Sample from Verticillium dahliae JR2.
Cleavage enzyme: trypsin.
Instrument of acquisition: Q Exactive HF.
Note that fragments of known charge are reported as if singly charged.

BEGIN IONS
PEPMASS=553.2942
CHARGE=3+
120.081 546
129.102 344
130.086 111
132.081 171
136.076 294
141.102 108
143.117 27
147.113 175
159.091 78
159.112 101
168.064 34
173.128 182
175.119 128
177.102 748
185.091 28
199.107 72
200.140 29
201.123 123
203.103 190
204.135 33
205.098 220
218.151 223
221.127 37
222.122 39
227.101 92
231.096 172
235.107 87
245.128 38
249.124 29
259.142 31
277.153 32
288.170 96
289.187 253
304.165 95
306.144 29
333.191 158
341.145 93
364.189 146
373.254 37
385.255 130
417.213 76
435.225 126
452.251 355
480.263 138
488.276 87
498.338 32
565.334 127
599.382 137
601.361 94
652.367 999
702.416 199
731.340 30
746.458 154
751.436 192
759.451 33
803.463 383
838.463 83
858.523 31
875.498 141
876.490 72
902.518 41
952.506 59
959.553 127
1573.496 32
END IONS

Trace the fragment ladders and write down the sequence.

The precursor, m/z 553.2942 with charge state 3+, has neutral mass 1656.861 Da.

The y series is read from the C-terminus and starts from water plus a proton (19.018):
y1 147.113: +128.095 = K
y2 218.151: +71.038 = A
y3 289.187: +71.036 = A
y4 452.251: +163.064 = Y
y5 565.334: +113.083 = L/I
y6 652.367: +87.033 = S
y7 751.436: +99.069 = V
y8 838.463: +87.027 = S
y9 952.506: +114.043 = N
Between the last y ion and the whole peptide (MH+): 705.36 = a gap (residues unknown)

For the b series, read from the N-terminus and start from a proton (1.007):
b1 205.098: +204.091 = F with the terminal +57.02
b2 333.191: +128.093 = K
b3 480.263: +147.072 = F

Joining the ladders at b 480.263 and y 952.506: 226.11 = maybe E + P; order not shown

Result: (cam)-FKF(226.11 Da)NSVSLYAAK, incomplete where a mass is shown. Any L could be I.

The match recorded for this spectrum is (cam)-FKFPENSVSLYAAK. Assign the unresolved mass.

226.11 = PE (calculated 226.095)
Whole peptide: calculated 1656.851 Da, measured 1656.861.

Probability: 0.90
Identified fragments:
120.081	immonium F
129.102	y1-H2O
130.086	y1-NH3
136.076	immonium Y
147.113	y1
177.102	a1
199.107	internal PE-CO
200.140	y2-H2O
201.123	y2-NH3
205.098	b1
218.151	y2
227.101	internal PE
235.107	internal YA
245.128	internal FP
277.153	internal LY
289.187	y3
306.144	internal YAA
333.191	b2
341.145	internal PEN
364.189	internal SLY
435.225	y4-NH3
452.251	y4
480.263	b3
565.334	y5
652.367	y6
751.436	y7
838.463	y8
952.506	y9